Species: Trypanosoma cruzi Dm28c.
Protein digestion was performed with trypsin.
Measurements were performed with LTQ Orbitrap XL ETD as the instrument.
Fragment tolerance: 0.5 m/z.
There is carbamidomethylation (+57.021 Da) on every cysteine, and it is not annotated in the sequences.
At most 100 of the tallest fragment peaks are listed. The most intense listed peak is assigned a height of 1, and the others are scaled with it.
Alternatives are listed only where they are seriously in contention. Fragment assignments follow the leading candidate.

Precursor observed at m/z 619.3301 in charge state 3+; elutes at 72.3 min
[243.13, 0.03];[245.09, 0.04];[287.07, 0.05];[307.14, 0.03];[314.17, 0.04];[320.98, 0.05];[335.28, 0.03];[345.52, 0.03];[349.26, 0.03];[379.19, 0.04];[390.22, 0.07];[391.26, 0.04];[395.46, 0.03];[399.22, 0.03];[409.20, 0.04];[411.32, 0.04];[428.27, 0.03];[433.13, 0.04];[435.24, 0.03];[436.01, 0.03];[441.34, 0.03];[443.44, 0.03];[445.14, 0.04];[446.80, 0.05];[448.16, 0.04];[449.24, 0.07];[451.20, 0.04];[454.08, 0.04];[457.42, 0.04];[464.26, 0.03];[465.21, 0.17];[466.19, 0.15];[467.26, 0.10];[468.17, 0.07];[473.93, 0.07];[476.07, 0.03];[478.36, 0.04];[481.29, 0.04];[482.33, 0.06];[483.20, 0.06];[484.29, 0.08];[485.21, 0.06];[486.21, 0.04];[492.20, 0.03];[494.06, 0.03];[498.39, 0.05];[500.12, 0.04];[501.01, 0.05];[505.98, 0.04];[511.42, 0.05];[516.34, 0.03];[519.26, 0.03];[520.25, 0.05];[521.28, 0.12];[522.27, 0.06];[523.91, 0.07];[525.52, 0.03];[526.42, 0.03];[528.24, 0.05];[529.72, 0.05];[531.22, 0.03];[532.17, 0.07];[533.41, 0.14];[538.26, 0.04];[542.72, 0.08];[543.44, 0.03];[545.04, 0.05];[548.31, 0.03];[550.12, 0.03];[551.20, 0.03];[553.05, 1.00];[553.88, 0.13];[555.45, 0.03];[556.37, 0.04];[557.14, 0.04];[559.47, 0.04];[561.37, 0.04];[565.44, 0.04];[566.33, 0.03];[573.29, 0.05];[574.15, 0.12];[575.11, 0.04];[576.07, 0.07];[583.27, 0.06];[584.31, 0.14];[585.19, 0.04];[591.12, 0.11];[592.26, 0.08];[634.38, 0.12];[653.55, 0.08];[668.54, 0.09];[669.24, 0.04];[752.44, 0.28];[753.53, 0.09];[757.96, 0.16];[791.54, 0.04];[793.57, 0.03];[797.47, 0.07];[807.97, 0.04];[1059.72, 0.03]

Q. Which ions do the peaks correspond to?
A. 335.28 [y2 +CR], 521.28 [y3 +W], 634.38 [y4 +L], 797.47 [y5 +Y], 553.05 [y8++ +PPL], 757.96 [y12++], 243.13 [b2 +IE], 752.44 [b7], 1059.72 [b10 +PPL], 668.54 [b12++ +YL], 465.21 [b9-H2O++ or b9-NH3++], 753.53 [b7 isotope]

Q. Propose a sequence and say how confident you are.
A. IEVPLAEPPLYLWCR [near certain, 99%]